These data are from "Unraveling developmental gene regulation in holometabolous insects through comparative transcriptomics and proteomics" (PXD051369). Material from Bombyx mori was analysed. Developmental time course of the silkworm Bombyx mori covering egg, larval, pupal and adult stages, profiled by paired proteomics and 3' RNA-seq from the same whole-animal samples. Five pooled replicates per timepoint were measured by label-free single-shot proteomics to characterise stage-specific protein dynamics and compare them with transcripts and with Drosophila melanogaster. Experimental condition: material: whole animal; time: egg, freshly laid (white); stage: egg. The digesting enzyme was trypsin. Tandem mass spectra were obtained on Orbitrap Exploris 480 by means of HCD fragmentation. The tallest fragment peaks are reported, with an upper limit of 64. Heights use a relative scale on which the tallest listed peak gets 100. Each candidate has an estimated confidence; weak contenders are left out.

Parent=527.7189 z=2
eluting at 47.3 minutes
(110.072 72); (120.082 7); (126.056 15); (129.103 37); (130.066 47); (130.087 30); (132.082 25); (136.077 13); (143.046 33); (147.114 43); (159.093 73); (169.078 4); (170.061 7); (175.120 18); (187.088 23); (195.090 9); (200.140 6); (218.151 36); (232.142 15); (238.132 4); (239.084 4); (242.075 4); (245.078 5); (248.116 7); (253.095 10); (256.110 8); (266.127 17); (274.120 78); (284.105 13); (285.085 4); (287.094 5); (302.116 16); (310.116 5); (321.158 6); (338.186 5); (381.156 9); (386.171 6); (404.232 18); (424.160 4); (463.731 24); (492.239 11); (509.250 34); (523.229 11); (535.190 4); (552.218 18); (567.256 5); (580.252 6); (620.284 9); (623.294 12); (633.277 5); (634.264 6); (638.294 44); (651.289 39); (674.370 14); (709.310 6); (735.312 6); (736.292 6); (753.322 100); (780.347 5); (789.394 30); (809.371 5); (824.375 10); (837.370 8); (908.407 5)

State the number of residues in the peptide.
The peptide is 8 residues long.

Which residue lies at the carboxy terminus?
Arginine [R].

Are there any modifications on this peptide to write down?
No, none.

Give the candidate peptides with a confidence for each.
DWDEGNYR
Estimated probability: 0.99
Lower-ranked matches: none in contention

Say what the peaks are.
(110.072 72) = unassigned; (120.082 7) = unassigned; (126.056 15) = unassigned; (129.103 37) = unassigned; (130.066 47) = unassigned; (130.087 30) = unassigned; (132.082 25) = unassigned; (136.077 13) = imm(Y); (143.046 33) = unassigned; (147.114 43) = unassigned; (159.093 73) = imm(W); (169.078 4) = unassigned; (170.061 7) = unassigned; (175.120 18) = y1; (187.088 23) = unassigned; (195.090 9) = unassigned; (200.140 6) = unassigned; (218.151 36) = unassigned; (232.142 15) = unassigned; (238.132 4) = unassigned; (239.084 4) = unassigned; (242.075 4) = unassigned; (245.078 5) = unassigned; (248.116 7) = unassigned; (253.095 10) = unassigned; (256.110 8) = unassigned; (266.127 17) = unassigned; (274.120 78) = a2; (284.105 13) = b2-H2O; (285.085 4) = unassigned; (287.094 5) = unassigned; (302.116 16) = b2; (310.116 5) = unassigned; (321.158 6) = y2-NH3; (338.186 5) = y2; (381.156 9) = unassigned; (386.171 6) = unassigned; (404.232 18) = unassigned; (424.160 4) = unassigned; (463.731 24) = unassigned; (492.239 11) = unassigned; (509.250 34) = y4; (523.229 11) = unassigned; (535.190 4) = unassigned; (552.218 18) = unassigned; (567.256 5) = unassigned; (580.252 6) = unassigned; (620.284 9) = y5-H2O; (623.294 12) = unassigned; (633.277 5) = unassigned; (634.264 6) = unassigned; (638.294 44) = y5; (651.289 39) = unassigned; (674.370 14) = unassigned; (709.310 6) = unassigned; (735.312 6) = y6-H2O; (736.292 6) = y6-NH3; (753.322 100) = y6; (780.347 5) = unassigned; (789.394 30) = unassigned; (809.371 5) = unassigned; (824.375 10) = unassigned; (837.370 8) = unassigned; (908.407 5) = unassigned

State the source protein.
long-chain-fatty-acid--CoA ligase (A0A8R2DK44), residues 521 to 528; the same sequence is also encoded elsewhere (other genes: 3).